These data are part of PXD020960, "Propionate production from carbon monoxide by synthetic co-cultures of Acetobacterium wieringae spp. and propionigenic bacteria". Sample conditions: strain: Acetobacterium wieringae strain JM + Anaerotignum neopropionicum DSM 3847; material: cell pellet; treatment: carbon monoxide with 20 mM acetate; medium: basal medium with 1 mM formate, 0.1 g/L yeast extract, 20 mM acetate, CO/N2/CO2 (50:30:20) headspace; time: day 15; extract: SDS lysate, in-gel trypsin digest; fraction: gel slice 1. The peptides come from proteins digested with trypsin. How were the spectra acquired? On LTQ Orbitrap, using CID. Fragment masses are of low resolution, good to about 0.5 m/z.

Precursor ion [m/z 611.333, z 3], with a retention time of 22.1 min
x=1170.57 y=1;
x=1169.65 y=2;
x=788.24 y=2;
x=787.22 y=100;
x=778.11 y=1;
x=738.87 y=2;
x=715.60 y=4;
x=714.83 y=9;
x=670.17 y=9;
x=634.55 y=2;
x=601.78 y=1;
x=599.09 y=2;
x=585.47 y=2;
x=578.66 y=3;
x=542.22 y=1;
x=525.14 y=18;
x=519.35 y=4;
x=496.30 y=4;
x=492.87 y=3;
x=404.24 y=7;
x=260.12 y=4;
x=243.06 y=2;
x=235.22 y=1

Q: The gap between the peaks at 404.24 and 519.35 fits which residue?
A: Gap 115.11: aspartate (D), residue mass 115.03.

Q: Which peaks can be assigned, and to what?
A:
| m/z | ion |
|---|---|
| 404.24 | y4 |
| 519.35 | y5 +D |
| 670.17 | y13++ |
| 738.87 | y14++ +H |
| 787.22 | y15++ +P |
| 525.14 | y15+++ |
| 578.66 | y16+++ +C(cam) |
| 260.12 | b2 +VC(cam) |
| 714.83 | b13++ |

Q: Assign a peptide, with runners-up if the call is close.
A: VC(cam)PHAAIRPVLVDAGEK - 0.99

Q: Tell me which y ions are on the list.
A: y4, y5, y13, y14, y15 and y16.

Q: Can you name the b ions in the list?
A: b2 and b13.